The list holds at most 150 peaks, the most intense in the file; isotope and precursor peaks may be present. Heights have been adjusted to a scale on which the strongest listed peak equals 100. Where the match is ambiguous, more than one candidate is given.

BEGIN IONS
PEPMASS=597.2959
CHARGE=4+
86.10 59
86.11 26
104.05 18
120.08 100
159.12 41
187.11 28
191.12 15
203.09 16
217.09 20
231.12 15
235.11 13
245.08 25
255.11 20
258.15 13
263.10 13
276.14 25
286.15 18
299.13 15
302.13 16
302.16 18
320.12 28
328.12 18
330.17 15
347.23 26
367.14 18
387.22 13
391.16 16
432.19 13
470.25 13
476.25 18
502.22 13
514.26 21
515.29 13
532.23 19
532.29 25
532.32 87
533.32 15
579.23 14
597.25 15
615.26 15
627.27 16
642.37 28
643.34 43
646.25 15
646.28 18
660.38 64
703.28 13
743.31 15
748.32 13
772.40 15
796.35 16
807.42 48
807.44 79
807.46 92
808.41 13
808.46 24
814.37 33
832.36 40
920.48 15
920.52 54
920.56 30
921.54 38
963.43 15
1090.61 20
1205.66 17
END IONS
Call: SVDETTQAMAFDGIIFQGQSLK
Confidence in the match: good, 90%
Modified residues: none; Chemical formula: C104H164N26O36S; Backbone bonds with an ion: 10 of 21; Source protein: Splicing factor U2AF 65 kDa subunit (U2AF2, P26368); Location: 204-225; Observed mass: 2385.154 Da; Order not shown by the fragments: S1-V2, E4-T5, T6-A8, M9-F11, G13-I14, Q17-Q19, S20-K22
Interpreted peaks: {"86.10": "Imm-L/I", "104.05": "Imm-M", "120.08": "Imm-F", "159.12": "a2", "187.11": "b2", "235.11": "int. FD-CO", "258.15": "y5-NH3^2+", "263.10": "int. FD", "276.14": "int. FQ", "302.13": "b3", "320.12": "int. FDG", "347.23": "y3", "432.19": "int. TQAM", "515.29": "y5-NH3", "532.23": "b5", "615.26": "b6-H2O", "642.37": "y6-H2O", "643.34": "y6-NH3", "660.38": "y6", "743.31": "b7-H2O", "807.44": "y7", "814.37": "b8-H2O", "832.36": "b8", "920.52": "y8", "1090.61": "y10", "1205.66": "y11"}

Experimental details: The sample under study is from Homo sapiens. Deep single-shot proteome profiling of a human induced pluripotent stem cell line using a two-meter monolithic silica C18 capillary column without prefractionation. There are no experimental groups; runs appear to be repeated analyses of three samples. Conditions of this sample: strain: 585A1 induced pluripotent stem cell line; material: cells. Cleaved with trypsin. The instrument used was TripleTOF 5600.